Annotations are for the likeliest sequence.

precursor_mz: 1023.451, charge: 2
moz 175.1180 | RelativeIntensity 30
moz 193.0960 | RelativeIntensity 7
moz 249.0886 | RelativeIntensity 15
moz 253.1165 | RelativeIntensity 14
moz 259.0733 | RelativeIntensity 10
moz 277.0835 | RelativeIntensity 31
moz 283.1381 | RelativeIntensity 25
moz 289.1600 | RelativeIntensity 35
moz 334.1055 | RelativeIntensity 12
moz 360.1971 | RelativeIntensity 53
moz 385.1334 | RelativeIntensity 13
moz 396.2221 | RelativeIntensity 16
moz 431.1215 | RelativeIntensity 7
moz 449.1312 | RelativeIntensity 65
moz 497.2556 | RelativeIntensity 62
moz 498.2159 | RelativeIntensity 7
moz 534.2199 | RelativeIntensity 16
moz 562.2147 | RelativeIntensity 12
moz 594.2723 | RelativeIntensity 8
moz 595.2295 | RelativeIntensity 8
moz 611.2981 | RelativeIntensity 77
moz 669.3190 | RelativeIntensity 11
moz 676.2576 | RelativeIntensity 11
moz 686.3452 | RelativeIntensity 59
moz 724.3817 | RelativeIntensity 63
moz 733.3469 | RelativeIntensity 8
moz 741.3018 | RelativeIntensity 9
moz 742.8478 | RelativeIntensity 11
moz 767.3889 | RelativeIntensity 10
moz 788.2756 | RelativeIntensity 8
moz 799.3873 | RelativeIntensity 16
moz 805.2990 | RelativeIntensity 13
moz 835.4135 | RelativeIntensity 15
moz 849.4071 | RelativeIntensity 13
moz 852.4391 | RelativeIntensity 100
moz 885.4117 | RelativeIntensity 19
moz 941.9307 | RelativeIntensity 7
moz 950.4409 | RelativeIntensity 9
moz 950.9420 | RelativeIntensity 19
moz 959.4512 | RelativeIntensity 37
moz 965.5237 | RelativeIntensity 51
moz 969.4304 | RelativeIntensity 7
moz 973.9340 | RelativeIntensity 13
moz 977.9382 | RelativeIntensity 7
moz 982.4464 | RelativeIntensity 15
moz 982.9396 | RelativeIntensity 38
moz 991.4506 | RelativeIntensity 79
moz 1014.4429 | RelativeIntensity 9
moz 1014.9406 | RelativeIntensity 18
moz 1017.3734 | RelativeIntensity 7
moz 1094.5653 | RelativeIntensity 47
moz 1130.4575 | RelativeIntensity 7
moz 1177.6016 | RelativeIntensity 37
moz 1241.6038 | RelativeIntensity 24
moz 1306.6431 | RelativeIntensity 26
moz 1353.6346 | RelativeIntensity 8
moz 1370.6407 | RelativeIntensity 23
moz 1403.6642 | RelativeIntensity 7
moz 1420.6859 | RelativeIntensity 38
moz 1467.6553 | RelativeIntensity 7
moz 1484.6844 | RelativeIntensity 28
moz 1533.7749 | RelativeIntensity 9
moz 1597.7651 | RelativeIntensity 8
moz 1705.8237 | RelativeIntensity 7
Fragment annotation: 175.1180 y1, 249.0886 a2, 259.0733 b2-H2O, 277.0835 b2, 289.1600 y2, 334.1055 b3, 360.1971 y3, 385.1334 b4-CH4SO, 431.1215 b4-H2O, 449.1312 b4, 497.2556 y4, 498.2159 b5-CH4SO, 534.2199 a5, 562.2147 b5, 594.2723 y5-NH3, 611.2981 y5, 676.2576 b6, 724.3817 y6, 741.3018 b7-CH4SO, 742.8478 y12++, 767.3889 y13-CH4SO++, 788.2756 b7-NH3, 799.3873 y13++, 805.2990 b7, 835.4135 y7-NH3, 852.4391 y7, 885.4117 y15++, 965.5237 y8, 991.4506 parent-CH4SO++, 1014.4429 parent-H2O++, 1014.9406 parent-NH3++, 1017.3734 b9-CH4SO, 1094.5653 y9, 1130.4575 b10-CH4SO, 1177.6016 y10-CH4SO, 1241.6038 y10, 1306.6431 y11-CH4SO, 1370.6407 y11, 1420.6859 y12-CH4SO, 1467.6553 y12-NH3, 1484.6844 y12, 1533.7749 y13-CH4SO, 1597.7651 y13, 1705.8237 y15-CH4SO
Candidate sequences:
1) M(+15.99)EGDLNEM(+15.99)EIQLNHANR, probability 99%
Mods: oxidation on M1 and oxidation on M8
Elemental formula: C81H132N26O32S2
Explained intensity: 78%
Neutral mass: 2044.887 Da
Residues whose order the peaks leave open: M1-E2

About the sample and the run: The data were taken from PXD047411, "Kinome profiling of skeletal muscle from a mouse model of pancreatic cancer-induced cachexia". The origin of the sample is Mus musculus. The sample: strain: C57BL/6J; material: quadriceps muscle; extract: multiplexed kinase inhibitor bead enrichment. Peptides were produced with trypsin as the protease. Instrument: Q Exactive HF; fragmentation: HCD.